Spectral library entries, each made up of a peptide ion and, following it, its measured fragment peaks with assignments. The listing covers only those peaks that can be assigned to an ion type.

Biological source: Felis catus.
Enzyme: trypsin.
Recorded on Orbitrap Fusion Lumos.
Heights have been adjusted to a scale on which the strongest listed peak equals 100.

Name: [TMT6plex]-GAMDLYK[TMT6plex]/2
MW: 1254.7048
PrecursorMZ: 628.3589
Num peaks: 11
136.075 17 immonium Y
230.169 100 whole tag
358.228 15 b2
376.275 45 y1
539.339 16 y2
604.295 66 b4
652.422 36 y3
717.380 17 b5
767.450 10 y4
880.441 13 b6
898.485 16 y5
Est. probability: 99%

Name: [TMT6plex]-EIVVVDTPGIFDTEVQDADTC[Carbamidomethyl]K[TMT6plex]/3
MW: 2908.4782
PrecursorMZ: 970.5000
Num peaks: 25
120.080 16 immonium F
155.081 29 int PG
230.169 40 whole tag
268.165 13 int PGI
359.212 19 b1
376.275 60 y1
472.296 36 b2
530.260 21 int PGIFD
536.305 29 y2
571.364 67 b3
637.353 59 y3
670.433 85 b4
752.380 38 y4
769.501 60 b5
823.416 53 y5
884.527 100 b6
938.443 61 y6
967.562 18 b7-H2O
985.573 89 b7
1048.490 15 y7-H2O
1049.480 29 y7-NH3
1066.501 41 y7
1139.649 38 b9
1165.570 25 y8
1252.730 20 b10
Est. probability: 99%

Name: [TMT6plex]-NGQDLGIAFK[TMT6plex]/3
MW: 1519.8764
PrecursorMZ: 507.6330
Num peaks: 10
120.080 38 immonium F
230.170 26 whole tag
376.275 52 y1
523.343 55 y2
594.379 63 y3
644.318 78 b4
757.402 15 b5
764.485 9 y5
814.423 100 b6
927.505 5 b7
Est. probability: 99%

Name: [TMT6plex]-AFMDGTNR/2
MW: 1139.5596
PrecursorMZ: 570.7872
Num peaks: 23
112.087 5 immonium R-NH3
120.080 4 immonium F
158.092 6 y1-NH3
175.118 26 y1
230.170 35 whole tag
272.135 12 y2-NH3
273.212 13 a1
301.207 24 b1
420.280 5 a2
429.219 5 y4-H2O
430.203 7 y4-NH3
447.230 100 y4
448.274 19 b2
561.779 11 precursor-H2O++
562.270 18 precursor-NH3++
579.314 16 b3
693.296 7 y6
694.340 93 b4
751.362 20 b5
824.413 8 a6
834.397 6 b6-H2O
840.363 20 y7
852.408 14 b6
Est. probability: 99%